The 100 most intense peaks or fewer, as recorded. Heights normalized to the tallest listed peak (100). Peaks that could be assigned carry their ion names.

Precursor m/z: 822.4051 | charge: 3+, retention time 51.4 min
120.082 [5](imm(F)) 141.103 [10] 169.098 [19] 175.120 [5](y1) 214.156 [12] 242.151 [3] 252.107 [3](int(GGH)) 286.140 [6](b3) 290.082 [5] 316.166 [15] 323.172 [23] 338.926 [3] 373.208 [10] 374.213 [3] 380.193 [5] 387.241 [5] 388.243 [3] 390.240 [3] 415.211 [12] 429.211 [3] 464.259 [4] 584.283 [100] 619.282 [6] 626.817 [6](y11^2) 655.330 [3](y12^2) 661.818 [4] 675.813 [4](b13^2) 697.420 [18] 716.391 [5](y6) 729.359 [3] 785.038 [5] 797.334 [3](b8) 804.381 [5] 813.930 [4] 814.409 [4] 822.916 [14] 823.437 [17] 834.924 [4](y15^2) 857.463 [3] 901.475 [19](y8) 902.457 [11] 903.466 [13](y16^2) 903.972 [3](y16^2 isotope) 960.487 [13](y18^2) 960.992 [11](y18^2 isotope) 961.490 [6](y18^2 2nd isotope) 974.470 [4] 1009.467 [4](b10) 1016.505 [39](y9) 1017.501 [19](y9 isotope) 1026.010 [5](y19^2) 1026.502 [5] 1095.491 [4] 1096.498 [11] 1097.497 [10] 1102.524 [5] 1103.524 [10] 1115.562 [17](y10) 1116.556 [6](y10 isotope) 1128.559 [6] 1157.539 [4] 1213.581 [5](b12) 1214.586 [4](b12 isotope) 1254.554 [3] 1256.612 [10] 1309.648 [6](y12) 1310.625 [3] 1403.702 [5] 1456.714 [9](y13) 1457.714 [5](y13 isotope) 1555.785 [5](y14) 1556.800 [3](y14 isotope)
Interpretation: LGDEMGGHLVFGHVDGQAEIVER
Confidence: secure, 99%
Mods: none; Monoisotopic mass: 2464.1805 Da; Mass error: +5.3 ppm; Intensity explained: 37%; Cleavages seen: 14 of 22; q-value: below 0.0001; Species: Brucella abortus; Residues the ladder does not order: L1-D3, G16-Q17, A18-E22

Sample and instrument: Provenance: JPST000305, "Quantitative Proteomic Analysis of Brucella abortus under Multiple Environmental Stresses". The sample was sourced from Brucella abortus. Sample conditions: strain: 104-M; material: cells. Protease for the digest: trypsin. Recorded on Q Exactive.